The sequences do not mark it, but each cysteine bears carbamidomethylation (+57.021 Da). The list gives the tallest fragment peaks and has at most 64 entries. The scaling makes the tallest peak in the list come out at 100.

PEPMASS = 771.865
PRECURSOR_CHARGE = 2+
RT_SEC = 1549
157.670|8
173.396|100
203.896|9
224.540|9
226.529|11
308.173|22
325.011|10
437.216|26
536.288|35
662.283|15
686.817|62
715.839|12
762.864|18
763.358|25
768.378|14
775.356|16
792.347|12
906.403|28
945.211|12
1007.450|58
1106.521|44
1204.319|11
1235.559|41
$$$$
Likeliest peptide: LGHEVTMLEQDDR, very high
Calculated mass: 1541.7144 Da
Explained intensity: 67%
Bond coverage: 7 of 12
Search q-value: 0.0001
Protein match: Protoporphyrinogen oxidase (hemY, A0A0D8FXA6)
Residues: 22-34
Measured neutral mass: 1541.715 Da
Order not shown by the fragments: L1-G2, E9-R13
Peak assignments: 308.173: b3 | 437.216: b4 | 536.288: b5 | 662.283: y5 | 686.817: y11^2 | 762.864: p-H2O^2 | 763.358: p-NH3^2 | 768.378: b7 | 775.356: y6 | 906.403: y7 | 1007.450: y8 | 1106.521: y9 | 1235.559: y10

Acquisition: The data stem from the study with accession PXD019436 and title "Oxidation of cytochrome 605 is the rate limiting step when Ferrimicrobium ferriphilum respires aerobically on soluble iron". The sample is from Ferrimicrobium acidiphilum DSM 19497. Conditions of this sample: run type: fraction series; strain: DSM 19497; material: cells; fraction: basic reverse phase fraction 05. The protease here was trypsin. Instrument and fragmentation method: Orbitrap Fusion, HCD.